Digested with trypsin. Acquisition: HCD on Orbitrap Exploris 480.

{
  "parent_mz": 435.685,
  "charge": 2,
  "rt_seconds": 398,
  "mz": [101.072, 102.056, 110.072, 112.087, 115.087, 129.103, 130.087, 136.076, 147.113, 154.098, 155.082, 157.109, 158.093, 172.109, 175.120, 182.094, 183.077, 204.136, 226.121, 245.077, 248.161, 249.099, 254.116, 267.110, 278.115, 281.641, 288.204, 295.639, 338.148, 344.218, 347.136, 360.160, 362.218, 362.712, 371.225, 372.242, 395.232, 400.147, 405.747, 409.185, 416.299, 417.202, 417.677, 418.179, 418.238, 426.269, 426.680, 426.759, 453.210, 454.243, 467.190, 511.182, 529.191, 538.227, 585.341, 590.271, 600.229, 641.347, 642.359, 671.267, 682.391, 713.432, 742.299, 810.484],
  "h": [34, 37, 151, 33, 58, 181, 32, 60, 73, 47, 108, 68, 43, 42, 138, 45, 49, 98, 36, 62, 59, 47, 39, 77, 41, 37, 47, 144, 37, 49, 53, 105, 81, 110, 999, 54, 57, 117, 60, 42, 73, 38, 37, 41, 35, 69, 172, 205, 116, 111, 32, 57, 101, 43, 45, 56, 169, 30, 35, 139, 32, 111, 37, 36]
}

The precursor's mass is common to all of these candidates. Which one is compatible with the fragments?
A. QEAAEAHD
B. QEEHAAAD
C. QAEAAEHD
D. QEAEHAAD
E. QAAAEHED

Pick E, QAAAEHED.

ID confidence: near certain
Peak labels: 426.68 parent-H2O++, 600.23 y5, 110.07 immonium H, 295.64 b6-H2O++, 671.27 y6, 400.15 y3, 453.21 b5-H2O, 360.16 b7-H2O++, 529.19 y4, 245.08 y2-H2O, 511.18 y4-H2O, 590.27 b6-H2O, 183.08 b2-NH3, 182.09 b2-H2O, 172.11 a2, 409.19 AAEH internal, 254.12 b3-NH3, 102.06 immonium E, 338.15 AEH internal, 742.30 y7, 101.07 a1, 467.19 AEHE internal